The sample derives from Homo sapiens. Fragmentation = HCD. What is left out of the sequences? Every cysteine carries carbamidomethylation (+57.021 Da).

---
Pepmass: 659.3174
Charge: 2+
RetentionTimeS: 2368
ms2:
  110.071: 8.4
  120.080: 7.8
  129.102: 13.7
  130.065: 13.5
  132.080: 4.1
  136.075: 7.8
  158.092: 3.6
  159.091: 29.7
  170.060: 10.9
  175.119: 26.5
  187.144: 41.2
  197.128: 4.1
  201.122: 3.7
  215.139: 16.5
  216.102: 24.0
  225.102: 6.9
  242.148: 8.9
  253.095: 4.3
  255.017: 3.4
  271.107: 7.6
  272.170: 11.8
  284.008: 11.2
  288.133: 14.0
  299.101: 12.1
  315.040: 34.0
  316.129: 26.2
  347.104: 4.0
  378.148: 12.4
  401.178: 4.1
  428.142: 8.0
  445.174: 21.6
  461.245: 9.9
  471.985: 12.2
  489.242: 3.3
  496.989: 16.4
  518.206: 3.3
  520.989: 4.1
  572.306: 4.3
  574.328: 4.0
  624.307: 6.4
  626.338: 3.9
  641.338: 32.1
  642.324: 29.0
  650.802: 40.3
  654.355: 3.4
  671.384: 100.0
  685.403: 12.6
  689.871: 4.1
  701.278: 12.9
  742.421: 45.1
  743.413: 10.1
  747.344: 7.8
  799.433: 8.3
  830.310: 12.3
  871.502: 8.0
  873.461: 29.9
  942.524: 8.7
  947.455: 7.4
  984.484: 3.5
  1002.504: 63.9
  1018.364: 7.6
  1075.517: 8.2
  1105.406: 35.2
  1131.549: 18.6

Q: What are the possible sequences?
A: WEEMAPLSQAR, 99%

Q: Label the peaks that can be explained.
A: 158.092 y1-NH3, 159.091 immonium W, 175.119 y1, 201.122 LS internal, 288.133 a2, 316.129 b2, 445.174 b3, 461.245 y4, 574.328 y5, 650.802 p-NH3++, 654.355 y6-NH3, 671.384 y6, 742.421 y7, 873.461 y8, 984.484 y9-H2O, 1002.504 y9, 1131.549 y10

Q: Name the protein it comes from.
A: Kelch-like protein 33 (KLHL33, A6NCF5), residues 302 to 312.

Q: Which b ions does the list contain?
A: b2 and b3.